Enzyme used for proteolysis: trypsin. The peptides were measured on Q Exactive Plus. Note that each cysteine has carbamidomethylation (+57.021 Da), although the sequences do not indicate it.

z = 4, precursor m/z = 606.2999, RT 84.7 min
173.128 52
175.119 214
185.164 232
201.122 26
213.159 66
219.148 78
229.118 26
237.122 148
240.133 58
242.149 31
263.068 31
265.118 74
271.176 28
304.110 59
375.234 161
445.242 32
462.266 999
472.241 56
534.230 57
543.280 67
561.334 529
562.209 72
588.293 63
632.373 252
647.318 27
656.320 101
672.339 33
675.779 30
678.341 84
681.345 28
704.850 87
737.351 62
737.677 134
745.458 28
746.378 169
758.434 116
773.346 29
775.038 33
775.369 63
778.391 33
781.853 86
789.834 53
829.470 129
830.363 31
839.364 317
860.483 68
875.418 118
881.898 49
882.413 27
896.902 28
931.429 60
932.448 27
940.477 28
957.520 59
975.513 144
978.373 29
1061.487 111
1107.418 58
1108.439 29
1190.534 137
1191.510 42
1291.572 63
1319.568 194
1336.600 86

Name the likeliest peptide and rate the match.
VIDRFDEGEEEKDDLAVSSIR
Certainty: near certain
Competing matches: nothing close

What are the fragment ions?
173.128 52 int(SI-CO)
175.119 214 y1
185.164 232 a2
201.122 26 int(SI)
213.159 66 b2
219.148 78 ?
229.118 26 int(ID)
237.122 148 ?
240.133 58 ?
242.149 31 ?
263.068 31 ?
265.118 74 ?
271.176 28 y2-NH3
304.110 59 ?
375.234 161 y3
445.242 32 y4-NH3
462.266 999 y4
472.241 56 int(KDDL)
534.230 57 int(DRFD)
543.280 67 ?
561.334 529 y5
562.209 72 ?
588.293 63 ?
632.373 252 y6
647.318 27 ?
656.320 101 ?
672.339 33 y12-H2O^2
675.779 30 ?
678.341 84 ?
681.345 28 y12^2
704.850 87 ?
737.351 62 y19^3
737.677 134 ?
745.458 28 y7
746.378 169 b6
758.434 116 ?
773.346 29 b13-NH3^2
775.038 33 y20^3
775.369 63 y20^3 iso1
778.391 33 ?
781.853 86 b13^2
789.834 53 ?
829.470 129 ?
830.363 31 b14-H2O^2
839.364 317 b14^2
860.483 68 y8
875.418 118 b7
881.898 49 ?
882.413 27 ?
896.902 28 ?
931.429 60 b16^2
932.448 27 b8
940.477 28 ?
957.520 59 ?
975.513 144 y9
978.373 29 ?
1061.487 111 b9
1107.418 58 ?
1108.439 29 ?
1190.534 137 b10
1191.510 42 ?
1291.572 63 a11
1319.568 194 b11
1336.600 86 ?

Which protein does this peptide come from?
Protein AATF (Aatf, Q9JKX4), residues 36 to 56.

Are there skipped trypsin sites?
2 in total, after R4 and K12.

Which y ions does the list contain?
y1, y3, y4, y5, y6, y7, y8, y9, y12, y19 and y20.

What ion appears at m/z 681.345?
m/z 681.345 corresponds to y12^2, i.e. the last 12 residues (EEKDDLAVSSIR), charge 2+.